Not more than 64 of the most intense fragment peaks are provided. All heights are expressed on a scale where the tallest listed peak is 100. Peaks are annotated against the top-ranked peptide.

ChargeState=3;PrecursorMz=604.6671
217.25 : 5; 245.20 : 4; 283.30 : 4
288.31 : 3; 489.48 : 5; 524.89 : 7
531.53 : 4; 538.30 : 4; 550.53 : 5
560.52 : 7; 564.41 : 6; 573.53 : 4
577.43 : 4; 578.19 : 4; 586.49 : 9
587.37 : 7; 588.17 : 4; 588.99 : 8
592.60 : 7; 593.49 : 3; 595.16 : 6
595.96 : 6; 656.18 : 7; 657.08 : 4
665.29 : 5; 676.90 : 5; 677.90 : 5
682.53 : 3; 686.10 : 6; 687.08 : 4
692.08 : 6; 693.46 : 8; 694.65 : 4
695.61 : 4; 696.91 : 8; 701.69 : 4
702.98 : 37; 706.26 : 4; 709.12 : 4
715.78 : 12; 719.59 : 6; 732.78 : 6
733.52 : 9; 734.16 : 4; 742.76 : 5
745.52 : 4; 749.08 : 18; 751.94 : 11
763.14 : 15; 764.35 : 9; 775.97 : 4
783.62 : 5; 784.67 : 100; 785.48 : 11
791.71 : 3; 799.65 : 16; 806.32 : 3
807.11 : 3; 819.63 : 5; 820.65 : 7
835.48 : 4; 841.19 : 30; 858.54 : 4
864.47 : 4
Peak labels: 288.31 y2 +IR; 784.67 y13^2; 245.20 b2 +M(ox)P; 489.48 b4 +ML; 560.52 b5 +A; 820.65 b7 +IF; 763.14 b13^2; 217.25 a2
Candidate: M(ox)PMLAIFLDTYVIIR
Match confidence: 45%
Alternative assignments: MPM(ox)LAIFLDTYVIIR (25%)
Precursor neutral mass: 1810.979 Da

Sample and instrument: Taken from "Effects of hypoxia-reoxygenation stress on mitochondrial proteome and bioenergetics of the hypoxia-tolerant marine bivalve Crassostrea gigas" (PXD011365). Species: Magallana gigas. Gill mitochondria isolated; total proteins separated by 1D PAGE and in-gel trypsin digested (LTQ Orbitrap Classic), or phosphoproteins enriched with Pro-Q Diamond, short 1D PAGE cleanup, in-gel digestion, StageTips; C18 nanoLC, data-dependent CID MS/MS on LTQ Orbitrap Velos. The sample: material: gill mitochondria; extract: phosphoprotein-enriched mitochondrial proteins. Digestion of the proteins employed trypsin. MS2 resolution: low (0.5 m/z tolerance).